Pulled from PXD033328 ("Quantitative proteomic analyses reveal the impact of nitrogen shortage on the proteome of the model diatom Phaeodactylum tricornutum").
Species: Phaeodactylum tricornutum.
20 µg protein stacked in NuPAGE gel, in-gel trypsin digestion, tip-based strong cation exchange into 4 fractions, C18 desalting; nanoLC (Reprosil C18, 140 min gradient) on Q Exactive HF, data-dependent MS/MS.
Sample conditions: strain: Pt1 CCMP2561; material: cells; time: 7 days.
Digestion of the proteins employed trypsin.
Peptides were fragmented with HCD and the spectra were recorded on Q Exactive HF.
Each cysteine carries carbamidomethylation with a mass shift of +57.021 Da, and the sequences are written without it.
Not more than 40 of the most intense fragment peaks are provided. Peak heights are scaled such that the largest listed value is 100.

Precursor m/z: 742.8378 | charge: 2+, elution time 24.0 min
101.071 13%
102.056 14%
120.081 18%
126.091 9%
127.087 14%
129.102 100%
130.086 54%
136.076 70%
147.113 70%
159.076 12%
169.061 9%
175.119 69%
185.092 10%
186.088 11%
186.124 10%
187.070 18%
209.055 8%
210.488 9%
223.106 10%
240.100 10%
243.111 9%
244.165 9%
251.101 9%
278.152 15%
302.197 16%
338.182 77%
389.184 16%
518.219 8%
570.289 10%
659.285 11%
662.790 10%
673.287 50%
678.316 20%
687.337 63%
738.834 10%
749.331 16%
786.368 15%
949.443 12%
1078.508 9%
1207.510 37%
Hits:
#1 TREGNDLYEEMK [0.90]
Modifications: none; Molecular formula: C61H97N17O24S; Monoisotopic mass: 1483.6613 Da; Precursor mass error: -0.2 ppm; Intensity explained: 48%; Protein: ATP synthase subunit beta, chloroplastic (atpB, A0T0D2); Species: Phaeodactylum tricornutum; Measured neutral mass: 1483.661 Da; Residues the ladder does not order: T1-D6
What each peak is: y1 = 147.11; y2 = 278.15; b6 = 673.29; b7 = 786.37; b8 = 949.44; b10 = 1207.51; y1-H2O = 129.10; y1-NH3 = 130.09; y3-H2O = 389.18; y4-H2O = 518.22; E immonium = 102.06; Y immonium = 136.08